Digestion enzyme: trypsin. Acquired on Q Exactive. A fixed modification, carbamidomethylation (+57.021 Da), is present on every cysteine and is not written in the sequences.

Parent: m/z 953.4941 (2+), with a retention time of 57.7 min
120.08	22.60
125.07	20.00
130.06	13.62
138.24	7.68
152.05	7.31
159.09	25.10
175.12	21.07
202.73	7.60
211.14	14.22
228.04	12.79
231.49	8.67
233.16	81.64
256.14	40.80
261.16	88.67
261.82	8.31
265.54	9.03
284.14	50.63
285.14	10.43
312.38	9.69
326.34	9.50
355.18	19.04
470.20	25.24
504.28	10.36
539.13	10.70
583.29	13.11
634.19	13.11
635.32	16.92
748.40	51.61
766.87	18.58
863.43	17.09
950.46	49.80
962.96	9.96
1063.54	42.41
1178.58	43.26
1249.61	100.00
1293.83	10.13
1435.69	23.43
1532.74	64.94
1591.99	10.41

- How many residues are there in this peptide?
  Its length is 16 residues.

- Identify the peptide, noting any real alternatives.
  IFLPWADLSDLMVTER (high)

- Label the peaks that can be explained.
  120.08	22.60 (immonium F)
125.07	20.00 (none)
130.06	13.62 (none)
138.24	7.68 (none)
152.05	7.31 (none)
159.09	25.10 (immonium W)
175.12	21.07 (y1)
202.73	7.60 (none)
211.14	14.22 (int(LP))
228.04	12.79 (none)
231.49	8.67 (none)
233.16	81.64 (a2)
256.14	40.80 (int(PW-28))
261.16	88.67 (b2)
261.82	8.31 (none)
265.54	9.03 (none)
284.14	50.63 (int(PW))
285.14	10.43 (none)
312.38	9.69 (none)
326.34	9.50 (none)
355.18	19.04 (int(PWA))
470.20	25.24 (int(PWAD))
504.28	10.36 (y4)
539.13	10.70 (none)
583.29	13.11 (int(PWADL))
634.19	13.11 (none)
635.32	16.92 (y5)
748.40	51.61 (y6)
766.87	18.58 (y13(2+))
863.43	17.09 (y7)
950.46	49.80 (y8)
962.96	9.96 (none)
1063.54	42.41 (y9)
1178.58	43.26 (y10)
1249.61	100.00 (y11)
1293.83	10.13 (none)
1435.69	23.43 (y12)
1532.74	64.94 (y13)
1591.99	10.41 (none)

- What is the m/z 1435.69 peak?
  The peak at m/z 1435.69 belongs to y12, i.e. the last 12 residues (WADLSDLMVTER), charge 1+.

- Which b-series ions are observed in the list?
  b2.

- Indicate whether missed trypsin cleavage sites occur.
  No missed cleavages.